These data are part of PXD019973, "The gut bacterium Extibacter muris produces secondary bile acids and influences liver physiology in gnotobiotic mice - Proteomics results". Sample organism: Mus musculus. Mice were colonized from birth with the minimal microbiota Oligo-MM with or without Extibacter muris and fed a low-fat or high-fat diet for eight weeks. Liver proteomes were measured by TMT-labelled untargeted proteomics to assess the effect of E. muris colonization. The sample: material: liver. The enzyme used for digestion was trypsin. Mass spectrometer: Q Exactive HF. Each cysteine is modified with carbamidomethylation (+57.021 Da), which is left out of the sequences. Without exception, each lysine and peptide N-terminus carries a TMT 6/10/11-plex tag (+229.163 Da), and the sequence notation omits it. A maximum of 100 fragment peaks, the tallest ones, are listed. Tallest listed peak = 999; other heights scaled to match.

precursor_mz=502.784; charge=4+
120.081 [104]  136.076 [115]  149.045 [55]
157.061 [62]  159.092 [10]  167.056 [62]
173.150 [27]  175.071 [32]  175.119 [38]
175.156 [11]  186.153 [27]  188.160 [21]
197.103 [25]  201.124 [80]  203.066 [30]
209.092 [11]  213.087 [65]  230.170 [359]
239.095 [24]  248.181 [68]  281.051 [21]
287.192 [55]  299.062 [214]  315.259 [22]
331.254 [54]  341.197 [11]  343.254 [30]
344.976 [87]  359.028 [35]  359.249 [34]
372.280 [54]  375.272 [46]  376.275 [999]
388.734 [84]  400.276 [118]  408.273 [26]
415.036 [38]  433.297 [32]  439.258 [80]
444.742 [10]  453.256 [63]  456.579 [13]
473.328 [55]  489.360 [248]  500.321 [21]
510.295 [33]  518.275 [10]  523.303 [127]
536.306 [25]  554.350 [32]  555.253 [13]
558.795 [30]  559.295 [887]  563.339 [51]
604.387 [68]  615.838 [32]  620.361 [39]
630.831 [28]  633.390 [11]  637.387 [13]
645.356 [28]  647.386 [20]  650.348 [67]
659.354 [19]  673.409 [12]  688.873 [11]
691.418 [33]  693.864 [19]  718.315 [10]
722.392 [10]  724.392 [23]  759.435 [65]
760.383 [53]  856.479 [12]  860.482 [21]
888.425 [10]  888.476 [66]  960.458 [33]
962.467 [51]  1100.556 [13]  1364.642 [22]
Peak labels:
- 376.275: y1
- 559.295: b8++
- 230.170: intact tag
- 489.360: y2
- 400.276: b2
- 136.076: imm Y
- 388.734: b5++
- 201.124: internal LS
- 604.387: y3
- 650.348: b10-H2O++
- 888.476: b6-NH3
- 759.435: b5-NH3
- 213.087: internal PD
- 453.256: b6++
- 157.061: internal SS-H2O
- 287.192: b1
- 372.280: a2
- 760.383: b12++
- 563.339: b3
- 620.361: b4
- 359.249: y1-NH3
- 691.418: y4
- 175.071: internal SS
- 615.838: b9++
- 203.066: internal SD
- 693.864: b11-H2O++
- 659.354: b10++
- 1100.556: b8-NH3
- 673.409: y4-H2O
- 444.742: b6-NH3++
Possible sequences:
#1 GLYGREPDLSSDIK - 0.99
Mods: only the fixed ones
Backbone bonds with an ion: 12 of 13
Order not fixed by the main ion series: P7-D8